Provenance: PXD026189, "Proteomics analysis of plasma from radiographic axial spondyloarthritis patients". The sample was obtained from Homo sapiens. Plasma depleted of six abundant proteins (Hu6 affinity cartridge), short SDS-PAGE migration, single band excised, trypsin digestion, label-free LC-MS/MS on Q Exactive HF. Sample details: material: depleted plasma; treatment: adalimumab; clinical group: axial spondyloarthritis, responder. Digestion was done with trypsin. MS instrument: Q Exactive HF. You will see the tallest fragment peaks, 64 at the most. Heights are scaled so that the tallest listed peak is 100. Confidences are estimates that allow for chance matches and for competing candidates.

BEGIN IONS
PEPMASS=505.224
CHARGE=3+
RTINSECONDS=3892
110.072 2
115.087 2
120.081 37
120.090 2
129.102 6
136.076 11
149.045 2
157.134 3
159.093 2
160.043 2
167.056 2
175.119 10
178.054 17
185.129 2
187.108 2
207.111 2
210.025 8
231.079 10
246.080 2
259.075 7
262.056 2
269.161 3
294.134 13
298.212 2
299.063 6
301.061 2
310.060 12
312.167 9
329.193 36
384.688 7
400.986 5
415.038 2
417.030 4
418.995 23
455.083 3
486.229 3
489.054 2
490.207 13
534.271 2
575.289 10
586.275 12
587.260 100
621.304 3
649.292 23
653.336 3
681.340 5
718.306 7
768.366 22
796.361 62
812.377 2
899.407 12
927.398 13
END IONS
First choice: unassigned